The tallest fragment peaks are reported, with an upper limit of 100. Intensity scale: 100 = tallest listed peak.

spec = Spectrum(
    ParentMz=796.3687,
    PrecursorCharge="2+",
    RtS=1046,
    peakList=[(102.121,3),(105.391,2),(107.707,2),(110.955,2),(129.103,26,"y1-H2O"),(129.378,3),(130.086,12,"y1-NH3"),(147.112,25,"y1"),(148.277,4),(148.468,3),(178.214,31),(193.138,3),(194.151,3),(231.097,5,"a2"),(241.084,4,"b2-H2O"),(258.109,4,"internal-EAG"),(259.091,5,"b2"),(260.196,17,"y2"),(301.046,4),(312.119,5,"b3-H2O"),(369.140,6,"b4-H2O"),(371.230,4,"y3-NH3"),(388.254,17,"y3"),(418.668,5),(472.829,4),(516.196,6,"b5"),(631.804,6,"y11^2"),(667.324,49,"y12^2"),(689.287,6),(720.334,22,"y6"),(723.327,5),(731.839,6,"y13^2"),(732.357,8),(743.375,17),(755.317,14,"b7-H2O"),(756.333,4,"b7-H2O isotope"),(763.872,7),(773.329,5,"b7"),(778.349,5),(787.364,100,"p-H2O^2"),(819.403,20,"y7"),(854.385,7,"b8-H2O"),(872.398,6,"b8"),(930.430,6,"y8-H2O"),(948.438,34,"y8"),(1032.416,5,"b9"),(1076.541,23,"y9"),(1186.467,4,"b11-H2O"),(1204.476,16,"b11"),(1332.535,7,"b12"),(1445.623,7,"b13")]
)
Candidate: EEAGEKEVC(+57.02)GDQIK
Estimated confidence: 99%
Lower-ranked matches: none in contention
Modifications: carbamidomethylation on C9
Calculated monoisotopic mass: 1590.7196 Da
Explained intensity: 80%
Bonds covered: 11 of 13

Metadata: Experimental condition: run type: standard; material: synthetic tryptic peptide pool. Data were collected with HCD fragmentation on Orbitrap Fusion ETD. Origin: chemical peptide synthesis.